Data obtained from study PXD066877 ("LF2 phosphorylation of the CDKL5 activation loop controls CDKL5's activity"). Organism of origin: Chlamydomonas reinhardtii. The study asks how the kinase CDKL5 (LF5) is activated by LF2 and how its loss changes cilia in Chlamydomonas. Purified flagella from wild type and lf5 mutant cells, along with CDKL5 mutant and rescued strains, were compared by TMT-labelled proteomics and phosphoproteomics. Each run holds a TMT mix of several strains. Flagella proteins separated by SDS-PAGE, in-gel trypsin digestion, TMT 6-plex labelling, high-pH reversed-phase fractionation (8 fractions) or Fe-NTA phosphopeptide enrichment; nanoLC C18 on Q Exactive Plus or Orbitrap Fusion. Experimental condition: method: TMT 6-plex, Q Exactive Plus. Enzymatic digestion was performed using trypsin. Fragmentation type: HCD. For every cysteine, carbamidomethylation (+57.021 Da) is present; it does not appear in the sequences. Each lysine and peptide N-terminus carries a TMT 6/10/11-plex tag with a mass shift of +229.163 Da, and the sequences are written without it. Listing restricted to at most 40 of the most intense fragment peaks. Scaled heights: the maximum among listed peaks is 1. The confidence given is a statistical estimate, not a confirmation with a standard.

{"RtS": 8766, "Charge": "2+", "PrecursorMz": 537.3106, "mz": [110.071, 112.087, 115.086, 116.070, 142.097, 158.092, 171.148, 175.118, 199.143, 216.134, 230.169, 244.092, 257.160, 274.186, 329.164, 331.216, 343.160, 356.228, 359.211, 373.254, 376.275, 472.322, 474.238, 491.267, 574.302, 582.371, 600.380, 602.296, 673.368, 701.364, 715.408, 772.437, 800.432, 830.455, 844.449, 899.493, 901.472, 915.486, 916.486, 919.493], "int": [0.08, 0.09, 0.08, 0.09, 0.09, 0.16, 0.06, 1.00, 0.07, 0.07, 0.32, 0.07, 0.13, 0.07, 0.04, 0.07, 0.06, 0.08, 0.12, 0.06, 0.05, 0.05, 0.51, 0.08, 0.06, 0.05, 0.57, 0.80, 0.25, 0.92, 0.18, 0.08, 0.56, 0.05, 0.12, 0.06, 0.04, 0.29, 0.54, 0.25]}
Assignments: y1 = 175.118; y2 = 274.186; y3 = 373.254; y4 = 472.322; y5 = 600.380; y6 = 715.408; b1 = 359.211; b2 = 474.238; b3 = 602.296; b4 = 701.364; b5 = 800.432; b6 = 899.493; y1-17 = 158.092; y2-17 = 257.160; y3-17 = 356.228; a1 = 331.216; a3 = 574.302; a4 = 673.368; a5 = 772.437; int VV-28 = 171.148; int VV = 199.143; int DQ = 244.092; int DQV = 343.160; imm. R-17 = 112.087; cleaved tag = 230.169
Leading candidate: EDQVVVR (high)
Mods: only the fixed ones
Share of listed intensity explained: 77%
Bonds covered: 6 of 6
Source protein: AAA+ ATPase domain-containing protein (CHLRE_16g685450v5, A0A2K3CUR8)
Protein positions: 886-892
Organism: Chlamydomonas reinhardtii
Measured neutral mass: 1072.607 Da
Order taken from the database: none